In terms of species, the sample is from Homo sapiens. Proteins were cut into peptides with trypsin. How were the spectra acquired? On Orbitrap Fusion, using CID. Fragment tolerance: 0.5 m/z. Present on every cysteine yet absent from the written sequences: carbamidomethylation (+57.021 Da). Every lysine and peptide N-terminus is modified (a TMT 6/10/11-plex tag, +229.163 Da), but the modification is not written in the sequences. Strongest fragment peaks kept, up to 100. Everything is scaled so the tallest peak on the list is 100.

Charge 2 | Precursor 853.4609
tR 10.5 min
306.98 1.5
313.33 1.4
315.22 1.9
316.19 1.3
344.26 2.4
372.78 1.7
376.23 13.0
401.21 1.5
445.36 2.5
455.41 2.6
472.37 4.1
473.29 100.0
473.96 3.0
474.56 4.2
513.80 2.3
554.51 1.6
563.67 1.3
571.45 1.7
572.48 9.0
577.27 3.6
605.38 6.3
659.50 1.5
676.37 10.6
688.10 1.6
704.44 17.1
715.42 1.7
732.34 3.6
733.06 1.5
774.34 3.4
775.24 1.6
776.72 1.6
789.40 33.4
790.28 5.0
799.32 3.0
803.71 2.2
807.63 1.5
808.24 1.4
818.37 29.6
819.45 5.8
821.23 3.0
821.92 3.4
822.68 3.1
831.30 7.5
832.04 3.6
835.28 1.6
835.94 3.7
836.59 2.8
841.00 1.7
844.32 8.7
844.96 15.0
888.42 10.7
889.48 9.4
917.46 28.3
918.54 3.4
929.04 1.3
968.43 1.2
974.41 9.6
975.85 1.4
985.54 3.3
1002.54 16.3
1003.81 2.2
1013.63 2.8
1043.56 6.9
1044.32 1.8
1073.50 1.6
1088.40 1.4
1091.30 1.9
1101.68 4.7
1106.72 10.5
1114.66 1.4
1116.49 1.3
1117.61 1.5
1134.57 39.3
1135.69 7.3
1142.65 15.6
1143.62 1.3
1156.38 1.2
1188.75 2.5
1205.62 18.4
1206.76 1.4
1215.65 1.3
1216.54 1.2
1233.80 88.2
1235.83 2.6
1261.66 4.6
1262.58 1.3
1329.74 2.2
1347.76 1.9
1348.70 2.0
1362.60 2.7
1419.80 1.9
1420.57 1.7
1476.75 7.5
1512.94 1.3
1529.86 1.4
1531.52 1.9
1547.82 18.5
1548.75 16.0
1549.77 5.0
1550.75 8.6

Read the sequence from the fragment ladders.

The precursor ion at m/z 853.4609 carries charge 2+, so its neutral mass is 1704.907 Da.

y ladder as read from the C-terminus, with water plus a proton (19.018) as the base:
y1 376.23: +357.21 = K(+229.16)
y2 473.29: +97.06 = P
y3 572.48: +99.19 = V
y4 732.34: +159.86 = C(+57.02)
y5 789.40: +57.06 = G
y6 888.42: +99.02 = V
y7 1002.54: +114.12 = N
y8 1101.68: +99.14 = V
y9 1261.66: +159.98 = C(+57.02)
y10 1362.60: +100.94 = T
Delta (MH+ - last y): 343.31 = possibly N, or G + G, after taking off the terminal +229.16

b-ion ladder, read starting at the N-terminus, from a single proton (1.007):
b? 344.26: +343.25 = possibly N, or G + G, after taking off the terminal +229.16
b? 445.36: +101.10 = T
b? 605.38: +160.02 = C(+57.02)
b? 704.44: +99.06 = V
b? 818.37: +113.93 = N
b? 917.46: +99.09 = V
b? 974.41: +56.95 = G
b? 1134.57: +160.16 = C(+57.02)
The gap from the last b ion to the whole peptide (MH+, less water) is 553.33, which corresponds to unidentified residues

So far the sequence reads [343.25 Da]TCVNVGCVPK, with masses in place of the unread parts.

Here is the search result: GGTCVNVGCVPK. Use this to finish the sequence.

343.25 Da is (tmt)-GG, whose residues add up to 343.206.
Whole peptide: calculated 1704.906 Da, measured 1704.907.

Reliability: 99%
Peak labels: b2 = 344.26 | y1 = 376.23 | b3 = 445.36 | y2 = 473.29 | y3 = 572.48 | a4 = 577.27 | b4 = 605.38 | a5 = 676.37 | b5 = 704.44 | y4 = 732.34 | y5 = 789.40 | y5 isotope = 790.28 | b6 = 818.37 | b6 isotope = 819.45 | precursor-H2O++ = 844.32 | y6 = 888.42 | b7 = 917.46 | b7 isotope = 918.54 | b8 = 974.41 | y7-NH3 = 985.54 | y7 = 1002.54 | y8 = 1101.68 | b9 = 1134.57 | b9 isotope = 1135.69 | a10 = 1205.62 | y9 = 1261.66 | y9 isotope = 1262.58 | y10 = 1362.60